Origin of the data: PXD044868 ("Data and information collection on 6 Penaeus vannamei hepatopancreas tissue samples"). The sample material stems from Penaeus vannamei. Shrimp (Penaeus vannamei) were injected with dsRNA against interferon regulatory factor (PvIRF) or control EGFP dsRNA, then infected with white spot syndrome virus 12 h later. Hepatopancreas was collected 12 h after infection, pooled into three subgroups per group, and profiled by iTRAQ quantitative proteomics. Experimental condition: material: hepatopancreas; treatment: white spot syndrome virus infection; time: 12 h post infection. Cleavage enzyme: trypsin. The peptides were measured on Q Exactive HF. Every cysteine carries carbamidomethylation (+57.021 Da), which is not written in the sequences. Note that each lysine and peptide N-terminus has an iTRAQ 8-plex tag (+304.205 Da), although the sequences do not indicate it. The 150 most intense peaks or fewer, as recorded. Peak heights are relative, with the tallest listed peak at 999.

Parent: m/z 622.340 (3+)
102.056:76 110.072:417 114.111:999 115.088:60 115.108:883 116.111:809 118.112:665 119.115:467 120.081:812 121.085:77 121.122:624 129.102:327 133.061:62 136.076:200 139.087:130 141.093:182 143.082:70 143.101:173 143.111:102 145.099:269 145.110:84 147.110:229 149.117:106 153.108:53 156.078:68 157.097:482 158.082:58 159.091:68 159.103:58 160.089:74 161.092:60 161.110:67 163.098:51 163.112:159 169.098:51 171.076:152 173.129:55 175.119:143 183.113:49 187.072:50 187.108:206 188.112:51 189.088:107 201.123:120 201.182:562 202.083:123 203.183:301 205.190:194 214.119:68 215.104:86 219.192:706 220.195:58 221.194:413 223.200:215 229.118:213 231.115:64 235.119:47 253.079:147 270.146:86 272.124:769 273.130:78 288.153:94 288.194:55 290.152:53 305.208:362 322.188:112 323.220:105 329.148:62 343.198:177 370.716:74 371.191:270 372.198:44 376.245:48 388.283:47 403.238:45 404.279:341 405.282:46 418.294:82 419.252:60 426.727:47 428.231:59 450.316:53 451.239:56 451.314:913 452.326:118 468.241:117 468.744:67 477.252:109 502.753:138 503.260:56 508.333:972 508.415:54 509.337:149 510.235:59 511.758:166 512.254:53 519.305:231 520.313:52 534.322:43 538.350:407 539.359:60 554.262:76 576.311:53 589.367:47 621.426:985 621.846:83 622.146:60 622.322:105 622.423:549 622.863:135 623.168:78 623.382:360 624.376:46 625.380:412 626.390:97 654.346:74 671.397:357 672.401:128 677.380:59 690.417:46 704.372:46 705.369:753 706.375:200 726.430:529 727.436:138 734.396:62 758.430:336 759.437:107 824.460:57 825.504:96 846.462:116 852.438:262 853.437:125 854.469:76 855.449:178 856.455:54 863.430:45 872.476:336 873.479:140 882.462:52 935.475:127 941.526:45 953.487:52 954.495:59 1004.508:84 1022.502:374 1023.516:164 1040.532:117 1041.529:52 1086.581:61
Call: VDGEFTSVTSSK
Chance of being right: 0.99
Not ruled out: n/a
Mods: only the fixed ones
Chemical formula: C67[13C]14H133N19[15N]2O28
From protein: Titin (C7M84_010820, A0A3R7NZ48)
Taxon: Penaeus vannamei
Precursor neutral mass: 1863.998 Da
Order not shown by the fragments: G3-E4
Annotated peaks: imm(E) = 102.056, reporter = 114.111, reporter = 115.108, reporter = 116.111, reporter = 118.112, reporter = 119.115, reporter = 121.122, internal TSV-H2O = 270.146, internal TSV = 288.153, b1 = 404.279, b1 M+1 = 405.282, y1 = 451.314, b2 = 519.305, y2 = 538.350, y3 = 625.380, y3 M+1 = 626.390, a4 = 677.380, b4 = 705.369, b4 M+1 = 706.375, y4 = 726.430, y4 M+1 = 727.436, y5 = 825.504, b5 = 852.438, b5 M+1 = 853.437, b6-H2O = 935.475, b6 = 953.487, b6 M+1 = 954.495, b7-H2O = 1022.502, b7 = 1040.532, b7 M+1 = 1041.529